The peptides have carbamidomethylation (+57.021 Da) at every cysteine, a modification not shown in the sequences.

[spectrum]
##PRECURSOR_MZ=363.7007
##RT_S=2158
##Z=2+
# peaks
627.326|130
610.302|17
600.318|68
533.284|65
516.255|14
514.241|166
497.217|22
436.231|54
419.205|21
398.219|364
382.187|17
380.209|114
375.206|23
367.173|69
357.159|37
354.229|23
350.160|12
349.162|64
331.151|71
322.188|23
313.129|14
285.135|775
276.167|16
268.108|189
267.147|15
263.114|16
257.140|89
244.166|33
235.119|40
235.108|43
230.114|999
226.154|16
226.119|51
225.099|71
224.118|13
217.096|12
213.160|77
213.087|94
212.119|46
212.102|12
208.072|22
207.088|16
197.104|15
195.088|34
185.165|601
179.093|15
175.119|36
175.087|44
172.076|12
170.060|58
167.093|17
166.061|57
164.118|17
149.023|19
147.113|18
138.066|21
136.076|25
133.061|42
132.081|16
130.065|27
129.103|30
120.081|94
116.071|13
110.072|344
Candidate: VLFHPN [0.98]
PTMs: none
Molecular formula: C35H51N9O8
Calculated monoisotopic mass: 725.3861 Da
Mass error: +1.1 ppm
Backbone bonds with an ion: 5 of 5
Observed mass: 725.387 Da
Order not shown by the fragments: none
Assigned peaks: {"110.072": "Imm-H", "120.081": "Imm-F", "133.061": "y1", "185.165": "a2", "212.102": "y2-H2O", "213.087": "y2-NH3", "213.160": "b2", "230.114": "y2", "235.119": "internal-HP", "257.140": "internal-FH-CO", "285.135": "internal-FH", "349.162": "y3-H2O", "367.173": "y3", "382.187": "internal-FHP", "398.219": "internal-LFH", "497.217": "y4-NH3", "514.241": "y4", "610.302": "y5-NH3", "627.326": "y5"}

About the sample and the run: Sampled organism(s): Homo sapiens. MS2 fragmentation method: HCD.